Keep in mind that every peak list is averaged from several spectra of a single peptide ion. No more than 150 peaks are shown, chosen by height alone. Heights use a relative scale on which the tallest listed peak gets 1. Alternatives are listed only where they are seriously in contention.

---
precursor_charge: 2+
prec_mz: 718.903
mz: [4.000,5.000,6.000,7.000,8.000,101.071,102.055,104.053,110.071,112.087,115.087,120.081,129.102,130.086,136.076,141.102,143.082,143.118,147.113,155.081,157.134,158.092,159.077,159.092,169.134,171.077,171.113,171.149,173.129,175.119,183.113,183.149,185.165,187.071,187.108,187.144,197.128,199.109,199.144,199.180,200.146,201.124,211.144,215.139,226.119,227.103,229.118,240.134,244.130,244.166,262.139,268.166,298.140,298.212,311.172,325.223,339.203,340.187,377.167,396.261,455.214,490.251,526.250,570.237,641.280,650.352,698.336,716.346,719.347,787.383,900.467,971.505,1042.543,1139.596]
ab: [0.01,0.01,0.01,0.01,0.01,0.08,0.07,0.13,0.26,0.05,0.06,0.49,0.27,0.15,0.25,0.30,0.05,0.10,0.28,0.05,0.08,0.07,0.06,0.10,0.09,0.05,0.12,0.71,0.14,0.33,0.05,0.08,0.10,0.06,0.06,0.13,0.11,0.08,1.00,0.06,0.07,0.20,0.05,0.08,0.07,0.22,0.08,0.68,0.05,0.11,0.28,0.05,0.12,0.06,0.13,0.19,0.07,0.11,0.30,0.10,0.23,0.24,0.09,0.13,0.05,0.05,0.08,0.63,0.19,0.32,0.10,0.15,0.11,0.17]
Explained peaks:
y1	147.11
y2	262.14
y3	377.17
y4	490.25
y6	716.35
y7	787.38
y8	900.47
y9	971.51
y10	1042.54
y11	1139.60
b2	199.14
b3	298.21
y1-H2O	129.10
y1-NH3	130.09
y2-H2O	244.13
y6-H2O	698.34
a2	171.15
int(AA-CO)	115.09
int(AA)	143.08
int(VP-CO)	169.13
int(VP)	197.13
int(PE-CO)	199.11
int(IN(deam)-CO)	201.12
int(PE)	227.10
int(IN(deam))	229.12
int(PAA)	240.13
int(VPA)	268.17
int(APE)	298.14
int(VPAA)	339.20
int(PEI)	340.19
int(PEIN(deam))	455.21
int(PEIN(deam)D)	570.24
imm(E)	102.06
b2 iso1	200.15
Peptide: VVVPAAIAPEIN(deam)DK
Posterior probability: 0.99
Mods: deamidation on N12
Bond coverage: 11 of 13

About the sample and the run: Taxon: Escherichia coli. Fragmentation was carried out by HCD.